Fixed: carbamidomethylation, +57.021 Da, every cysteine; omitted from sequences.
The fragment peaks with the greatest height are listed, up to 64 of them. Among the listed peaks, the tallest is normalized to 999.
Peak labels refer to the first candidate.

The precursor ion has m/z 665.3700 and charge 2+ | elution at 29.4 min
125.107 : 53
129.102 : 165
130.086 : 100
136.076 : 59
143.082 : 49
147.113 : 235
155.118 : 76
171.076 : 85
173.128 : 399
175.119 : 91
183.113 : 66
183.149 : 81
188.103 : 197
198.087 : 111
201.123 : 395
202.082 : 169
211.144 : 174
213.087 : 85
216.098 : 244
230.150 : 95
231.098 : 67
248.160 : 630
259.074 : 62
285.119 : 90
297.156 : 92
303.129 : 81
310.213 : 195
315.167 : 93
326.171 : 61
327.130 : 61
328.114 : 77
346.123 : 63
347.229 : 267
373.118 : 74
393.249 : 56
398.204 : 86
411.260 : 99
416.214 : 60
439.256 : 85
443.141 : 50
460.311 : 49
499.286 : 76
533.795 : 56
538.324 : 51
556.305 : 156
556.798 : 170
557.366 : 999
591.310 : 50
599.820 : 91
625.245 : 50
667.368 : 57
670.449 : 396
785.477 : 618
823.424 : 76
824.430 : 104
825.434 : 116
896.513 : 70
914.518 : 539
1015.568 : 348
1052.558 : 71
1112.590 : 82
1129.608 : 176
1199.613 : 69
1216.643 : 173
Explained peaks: 147.11 -> y1 | 248.16 -> y2 | 347.23 -> y3 | 460.31 -> y4 | 557.37 -> y5 | 670.45 -> y6 | 785.48 -> y7 | 914.52 -> y8 | 1015.57 -> y9 | 1129.61 -> y10 | 1216.64 -> y11 | 201.12 -> b2 | 315.17 -> b3 | 416.21 -> b4 | 129.10 -> y1-H2O | 130.09 -> y1-NH3 | 230.15 -> y2-H2O | 896.51 -> y8-H2O | 499.29 -> y9-H2O(2+) | 1112.59 -> y10-NH3 | 556.31 -> y10-H2O(2+) | 556.80 -> y10-NH3(2+) | 1199.61 -> y11-NH3 | 599.82 -> y11-H2O(2+) | 183.11 -> b2-H2O | 297.16 -> b3-H2O | 398.20 -> b4-H2O | 173.13 -> a2 | 183.15 -> internal-LP-CO | 188.10 -> internal-NT-CO | 198.09 -> internal-NT-H2O | 202.08 -> internal-SN | 211.14 -> internal-LP | 213.09 -> internal-TE-H2O | 216.10 -> internal-NT | 231.10 -> internal-TE | 285.12 -> internal-SNT-H2O | 303.13 -> internal-SNT | 310.21 -> internal-PLV | 326.17 -> internal-DLP | 328.11 -> internal-TED-H2O | 346.12 -> internal-TED | 411.26 -> internal-PLVT | 439.26 -> internal-DLPL
Shortlist: {"LSNTEDLPLVTK": "99%"}
Calculated mass: 1328.7187 Da | Mass error: +5.0 ppm | Backbone bonds with an ion: 11 of 11 | Protein: Secreted Ly-6/uPAR domain-containing protein 2 (SLURP2, P0DP57) | Protein positions: 55-66

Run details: Derived from Homo sapiens. Peptide fragmentation: HCD.